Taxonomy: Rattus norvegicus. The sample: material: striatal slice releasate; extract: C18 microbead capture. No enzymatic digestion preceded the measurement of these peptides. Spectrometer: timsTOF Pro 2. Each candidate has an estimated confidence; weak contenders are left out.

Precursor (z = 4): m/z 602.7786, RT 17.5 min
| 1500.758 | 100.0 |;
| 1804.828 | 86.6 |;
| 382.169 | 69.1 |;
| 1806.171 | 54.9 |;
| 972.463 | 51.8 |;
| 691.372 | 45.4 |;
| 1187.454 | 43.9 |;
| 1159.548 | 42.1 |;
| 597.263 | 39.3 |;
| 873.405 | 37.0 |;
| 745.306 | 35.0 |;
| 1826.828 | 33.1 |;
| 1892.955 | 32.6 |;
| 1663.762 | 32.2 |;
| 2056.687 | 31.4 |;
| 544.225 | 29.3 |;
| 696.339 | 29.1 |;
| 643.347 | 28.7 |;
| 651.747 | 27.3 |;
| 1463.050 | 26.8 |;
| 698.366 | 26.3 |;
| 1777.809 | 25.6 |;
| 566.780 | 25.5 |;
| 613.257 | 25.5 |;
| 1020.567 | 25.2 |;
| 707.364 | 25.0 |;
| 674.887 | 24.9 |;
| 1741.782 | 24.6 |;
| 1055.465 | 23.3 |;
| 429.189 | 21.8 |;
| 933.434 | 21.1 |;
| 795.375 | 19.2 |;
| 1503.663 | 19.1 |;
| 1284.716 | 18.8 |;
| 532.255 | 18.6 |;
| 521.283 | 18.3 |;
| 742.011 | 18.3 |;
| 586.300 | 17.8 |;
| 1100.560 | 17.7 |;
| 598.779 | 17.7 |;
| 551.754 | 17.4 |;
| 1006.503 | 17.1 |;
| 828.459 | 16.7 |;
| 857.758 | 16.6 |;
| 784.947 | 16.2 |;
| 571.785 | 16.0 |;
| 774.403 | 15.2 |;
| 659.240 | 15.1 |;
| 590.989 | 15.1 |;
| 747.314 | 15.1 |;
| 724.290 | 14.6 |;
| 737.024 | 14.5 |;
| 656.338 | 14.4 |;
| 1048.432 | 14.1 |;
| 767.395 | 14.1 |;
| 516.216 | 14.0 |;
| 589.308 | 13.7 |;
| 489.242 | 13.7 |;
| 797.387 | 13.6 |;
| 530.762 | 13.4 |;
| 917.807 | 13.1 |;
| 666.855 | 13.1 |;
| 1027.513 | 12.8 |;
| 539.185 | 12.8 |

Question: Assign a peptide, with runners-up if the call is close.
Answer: PSPDFSNYSEIAKFEKSVPEH 0.99

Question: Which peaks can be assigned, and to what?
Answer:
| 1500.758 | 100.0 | y13;
| 1804.828 | 86.6 | ?;
| 382.169 | 69.1 | y3;
| 1806.171 | 54.9 | ?;
| 972.463 | 51.8 | y8;
| 691.372 | 45.4 | ?;
| 1187.454 | 43.9 | ?;
| 1159.548 | 42.1 | ?;
| 597.263 | 39.3 | ?;
| 873.405 | 37.0 | ?;
| 745.306 | 35.0 | b7;
| 1826.828 | 33.1 | ?;
| 1892.955 | 32.6 | ?;
| 1663.762 | 32.2 | ?;
| 2056.687 | 31.4 | ?;
| 544.225 | 29.3 | b5;
| 696.339 | 29.1 | ?;
| 643.347 | 28.7 | ?;
| 651.747 | 27.3 | ?;
| 1463.050 | 26.8 | ?;
| 698.366 | 26.3 | y12-H2O++;
| 1777.809 | 25.6 | y15;
| 566.780 | 25.5 | ?;
| 613.257 | 25.5 | b6-H2O;
| 1020.567 | 25.2 | ?;
| 707.364 | 25.0 | y12++;
| 674.887 | 24.9 | ?;
| 1741.782 | 24.6 | ?;
| 1055.465 | 23.3 | y18-NH3++;
| 429.189 | 21.8 | ?;
| 933.434 | 21.1 | ?;
| 795.375 | 19.2 | ?;
| 1503.663 | 19.1 | ?;
| 1284.716 | 18.8 | ?;
| 532.255 | 18.6 | ?;
| 521.283 | 18.3 | ?;
| 742.011 | 18.3 | y19+++;
| 586.300 | 17.8 | y10++;
| 1100.560 | 17.7 | y9;
| 598.779 | 17.7 | ?;
| 551.754 | 17.4 | ?;
| 1006.503 | 17.1 | y17++;
| 828.459 | 16.7 | ?;
| 857.758 | 16.6 | ?;
| 784.947 | 16.2 | ?;
| 571.785 | 16.0 | ?;
| 774.403 | 15.2 | ?;
| 659.240 | 15.1 | ?;
| 590.989 | 15.1 | ?;
| 747.314 | 15.1 | ?;
| 724.290 | 14.6 | internal PDFSNY;
| 737.024 | 14.5 | ?;
| 656.338 | 14.4 | ?;
| 1048.432 | 14.1 | ?;
| 767.395 | 14.1 | ?;
| 516.216 | 14.0 | ?;
| 589.308 | 13.7 | ?;
| 489.242 | 13.7 | ?;
| 797.387 | 13.6 | ?;
| 530.762 | 13.4 | ?;
| 917.807 | 13.1 | ?;
| 666.855 | 13.1 | ?;
| 1027.513 | 12.8 | ?;
| 539.185 | 12.8 | ?